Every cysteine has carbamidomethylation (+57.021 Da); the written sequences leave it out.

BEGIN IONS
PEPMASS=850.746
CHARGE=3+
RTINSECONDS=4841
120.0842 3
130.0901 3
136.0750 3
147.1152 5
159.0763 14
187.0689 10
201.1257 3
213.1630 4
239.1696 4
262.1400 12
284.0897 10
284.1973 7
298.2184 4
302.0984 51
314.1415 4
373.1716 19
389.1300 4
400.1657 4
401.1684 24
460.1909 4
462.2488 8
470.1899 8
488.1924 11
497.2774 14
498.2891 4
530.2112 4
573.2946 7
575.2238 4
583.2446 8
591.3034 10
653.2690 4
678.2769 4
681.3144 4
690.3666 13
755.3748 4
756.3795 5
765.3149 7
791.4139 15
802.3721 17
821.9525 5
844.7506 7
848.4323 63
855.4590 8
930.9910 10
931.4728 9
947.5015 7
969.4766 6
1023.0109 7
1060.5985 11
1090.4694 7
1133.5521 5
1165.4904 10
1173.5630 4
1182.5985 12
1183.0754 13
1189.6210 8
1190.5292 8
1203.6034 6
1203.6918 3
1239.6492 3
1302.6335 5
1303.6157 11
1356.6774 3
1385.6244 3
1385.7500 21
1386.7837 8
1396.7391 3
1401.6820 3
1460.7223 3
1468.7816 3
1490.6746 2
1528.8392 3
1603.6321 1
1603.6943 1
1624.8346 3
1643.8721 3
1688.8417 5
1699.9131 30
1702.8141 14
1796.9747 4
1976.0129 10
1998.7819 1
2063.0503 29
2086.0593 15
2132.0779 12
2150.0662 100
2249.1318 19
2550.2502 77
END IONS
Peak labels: 147.12: y1 +K | 262.14: y2 +D | 462.25: y4 +SI | 591.30: y5 +E | 690.37: y6 +V | 791.41: y7 +T | 848.43: y8 +G | 947.50: y9 +V | 1060.60: y10 +L | 1189.62: y11 +E | 1385.75: y13 +PV | 821.95: y15^2+ +TR | 930.99: y17^2+ +AM[Oxidation] | 1976.01: y18 +D | 2063.05: y19 +S | 2150.07: y20 +S | 2249.13: y21 +V | 1182.60: y22^2+ +D | 187.07: b2 +DA | 302.10: b3 +D | 401.17: b4 +V | 488.19: b5 +S | 575.22: b6 +S | 1165.49: b11 | 583.24: b11^2+ | 681.31: b13^2+ +PV | 802.37: b15^2+ +EL | 1702.81: b16 +V | 573.29: y5-H2O | 1796.97: y17-CH4SO | 1023.01: y19-H2O^2+ | 2086.06: y20-CH4SO | 2132.08: y20-H2O | 1173.56: y22-H2O^2+ | 284.09: b3-H2O | 470.19: b5-H2O | 159.08: a2 | 373.17: a4 | 844.75: parent-H2O^3+ | 201.13: internal TV
Proposed sequence: DADVSSDAM[Oxidation]TRPVELVGTVESIDK (confidence 99%)
Modifications: oxidation on M9
Formula: C105H176N28O43S
Matched intensity: 66%
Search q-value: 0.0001
Measured neutral mass: 2549.216 Da
Order not fixed by the main ion series: D1-A2, A8-M9, T10-R11, P12-V13, S21-I22

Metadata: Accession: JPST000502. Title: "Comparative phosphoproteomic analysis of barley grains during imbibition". Recorded for this sample: organism: Hordeum vulgare; strain: Golden Promise; material: embryo; extract: phosphopeptide enrichment (HAMMOC, titania). The proteins were cleaved with trypsin. What were the spectra measured on? TripleTOF 5600.